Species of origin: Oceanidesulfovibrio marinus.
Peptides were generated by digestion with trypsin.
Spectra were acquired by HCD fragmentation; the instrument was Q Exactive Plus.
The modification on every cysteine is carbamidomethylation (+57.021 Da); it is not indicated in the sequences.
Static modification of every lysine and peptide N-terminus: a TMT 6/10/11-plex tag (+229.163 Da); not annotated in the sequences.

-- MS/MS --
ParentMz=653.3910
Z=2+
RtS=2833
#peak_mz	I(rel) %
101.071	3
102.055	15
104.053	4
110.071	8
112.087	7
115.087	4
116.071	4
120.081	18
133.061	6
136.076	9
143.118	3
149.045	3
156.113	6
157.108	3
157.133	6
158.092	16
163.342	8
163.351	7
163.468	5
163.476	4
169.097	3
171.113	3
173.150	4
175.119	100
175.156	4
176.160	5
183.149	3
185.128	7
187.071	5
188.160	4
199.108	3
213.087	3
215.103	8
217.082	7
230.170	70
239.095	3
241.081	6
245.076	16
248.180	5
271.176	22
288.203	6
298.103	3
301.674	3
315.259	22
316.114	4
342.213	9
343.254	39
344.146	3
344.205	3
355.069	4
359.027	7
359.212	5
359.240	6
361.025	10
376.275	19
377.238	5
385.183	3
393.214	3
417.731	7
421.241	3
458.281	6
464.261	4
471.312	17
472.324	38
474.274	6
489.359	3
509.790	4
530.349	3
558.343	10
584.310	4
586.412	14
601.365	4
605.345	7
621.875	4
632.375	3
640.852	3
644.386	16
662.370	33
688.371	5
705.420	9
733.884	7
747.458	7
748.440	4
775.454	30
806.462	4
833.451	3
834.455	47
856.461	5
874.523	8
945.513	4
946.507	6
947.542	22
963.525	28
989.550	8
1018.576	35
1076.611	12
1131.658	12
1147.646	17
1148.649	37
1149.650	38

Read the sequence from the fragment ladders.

The precursor appears at m/z 653.3910 with charge 2+; its neutral mass is 1304.767 Da.

The y ladder begins at 19.018 (water plus a proton) and is read from the C-terminus:
y1 175.119: +156.101 = R
y2 288.203: +113.084 = L/I
y3 359.240: +71.037 = A
y4 472.324: +113.084 = L/I
y5 601.365: +129.041 = E
y6 748.440: +147.075 = F
y8 963.525: +215.085 = a gap, perhaps N + T, or Q + S
Last y ion to whole peptide (MH+): 342.25 = L/I with the terminal +229.16

b ladder as read from the N-terminus, with a proton (1.007) as the base:
b1 343.254: +342.247 = L/I with the terminal +229.16
b2 471.312: +128.058 = Q
b3 558.343: +87.031 = S
b4 705.420: +147.077 = F
b5 834.455: +129.035 = E
b6 947.542: +113.087 = L/I
b7 1018.576: +71.034 = A
b8 1131.658: +113.082 = L/I
Difference between MH+ less water and the last b ion: 156.11 = R

So the match is LQSFELALR, and its mass works out to 1304.766 Da. The steps do not tell L from I, so the letters chosen there are not shown by the ladders.

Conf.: 99%
Matched peaks:
- immonium Q, 101.071
- immonium E, 102.055
- immonium R-NH3, 112.087
- immonium F, 120.081
- y1-H2O, 157.108
- internal LA-CO, 157.133
- y1-NH3, 158.092
- y1, 175.119
- internal LA, 185.128
- intact tag, 230.170
- y2-NH3, 271.176
- y2, 288.203
- a1, 315.259
- y3-NH3, 342.213
- b1, 343.254
- y3, 359.240
- b2, 471.312
- y4, 472.324
- a3, 530.349
- b3, 558.343
- y5, 601.365
- prec-H2O^2, 644.386
- b4, 705.420
- y6, 748.440
- a5, 806.462
- b5, 834.455
- y8-H2O, 945.513
- y8-NH3, 946.507
- b6, 947.542
- y8, 963.525
- b7, 1018.576
- b8, 1131.658